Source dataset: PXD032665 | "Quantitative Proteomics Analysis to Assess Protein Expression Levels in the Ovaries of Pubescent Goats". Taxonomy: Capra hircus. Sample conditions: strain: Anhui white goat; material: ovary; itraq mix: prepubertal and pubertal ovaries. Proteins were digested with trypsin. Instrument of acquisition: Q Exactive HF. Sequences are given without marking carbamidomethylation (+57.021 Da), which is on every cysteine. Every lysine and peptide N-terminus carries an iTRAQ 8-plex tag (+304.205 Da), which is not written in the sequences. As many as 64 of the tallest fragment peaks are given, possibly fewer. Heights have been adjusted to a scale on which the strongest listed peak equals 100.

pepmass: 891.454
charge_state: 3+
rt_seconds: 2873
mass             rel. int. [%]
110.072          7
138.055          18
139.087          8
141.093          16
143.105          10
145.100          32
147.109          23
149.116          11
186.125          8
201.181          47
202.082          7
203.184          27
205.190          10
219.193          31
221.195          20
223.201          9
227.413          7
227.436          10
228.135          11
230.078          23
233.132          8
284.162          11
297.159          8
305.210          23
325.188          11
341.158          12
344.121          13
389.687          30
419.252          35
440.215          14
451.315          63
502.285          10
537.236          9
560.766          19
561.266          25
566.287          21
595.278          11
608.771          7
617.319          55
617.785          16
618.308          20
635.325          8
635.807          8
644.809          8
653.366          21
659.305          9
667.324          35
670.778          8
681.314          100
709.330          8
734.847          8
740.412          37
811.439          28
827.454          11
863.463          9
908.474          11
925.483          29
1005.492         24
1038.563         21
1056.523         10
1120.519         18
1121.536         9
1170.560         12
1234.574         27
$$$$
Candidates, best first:
  NM(ox)DPLNDNVTSLLNASSDK - 99%
Modifications: oxidation on M2; Calculated mass: 2671.3584 Da; From protein: Myosin-11 (MYH11, A0A452E5B5); Protein positions: 595-613; Organism: Capra hircus; Neutral mass: 2671.340 Da; Order not shown by the fragments: P4-N6, V9-L12, S17-D18
Matched peaks: intact tag = 305.210, internal-PLN = 325.188, b1 = 419.252, y1 = 451.315, b2 = 566.287, b3-CH4SO = 617.319, y3 = 653.366, b3 = 681.314, y4 = 740.412, y5 = 811.439, b5-CH4SO = 827.454, y6 = 925.483, b6 = 1005.492, y7 = 1038.563, b7-CH4SO = 1056.523, b7 = 1120.519, b8-CH4SO = 1170.560, b8 = 1234.574